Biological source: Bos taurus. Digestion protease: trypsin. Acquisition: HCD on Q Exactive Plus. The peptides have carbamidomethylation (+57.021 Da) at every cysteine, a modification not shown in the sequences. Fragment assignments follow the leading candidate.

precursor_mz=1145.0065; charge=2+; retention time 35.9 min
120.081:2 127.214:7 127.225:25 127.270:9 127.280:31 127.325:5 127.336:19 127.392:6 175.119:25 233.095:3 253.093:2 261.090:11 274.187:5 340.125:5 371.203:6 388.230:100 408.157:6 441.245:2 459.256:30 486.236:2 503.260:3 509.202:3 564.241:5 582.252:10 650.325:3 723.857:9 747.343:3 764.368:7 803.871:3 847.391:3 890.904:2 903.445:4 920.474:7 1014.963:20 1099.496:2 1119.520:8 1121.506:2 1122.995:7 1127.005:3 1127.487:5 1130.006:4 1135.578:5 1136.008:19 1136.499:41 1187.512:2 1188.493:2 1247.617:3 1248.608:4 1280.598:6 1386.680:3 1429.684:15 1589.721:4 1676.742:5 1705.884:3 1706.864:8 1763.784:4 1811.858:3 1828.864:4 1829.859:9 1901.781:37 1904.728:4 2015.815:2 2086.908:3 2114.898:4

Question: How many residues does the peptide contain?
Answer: It has 19 residues.

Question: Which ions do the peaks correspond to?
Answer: 388.230 y3, 1136.499 precursor-NH3^2, 1901.781 b16, 175.119 y1, 1014.963 y17^2, 1136.008 precursor-H2O^2, 1429.684 y12-NH3, 261.090 b2, 723.857 y12^2, 1119.520 y9-NH3, 764.368 y6, 920.474 y7, 408.157 b3, 371.203 y3-NH3, 274.187 y2, 1676.742 y14-NH3, 1763.784 y15-NH3, 2114.898 b18, 1589.721 y13-NH3, 903.445 y7-NH3, 503.260 y4, 803.871 y13^2, 233.095 a2, 509.202 b4, 650.325 y5, 847.391 y14^2, 747.343 y6-NH3, 120.081 imm. F, 2015.815 b17, 890.904 y15^2

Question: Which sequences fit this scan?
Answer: MEFTSSCPNVSERNFDNVR
Confidence in the match: 99%

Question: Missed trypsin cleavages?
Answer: 1 (after R13).

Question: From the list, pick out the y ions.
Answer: y1, y2, y3, y4, y5, y6, y7, y12, y13, y14, y15 and y17.

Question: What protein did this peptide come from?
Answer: Beta-crystallin A3 (CRYBA1, P11843), residues 46 to 64.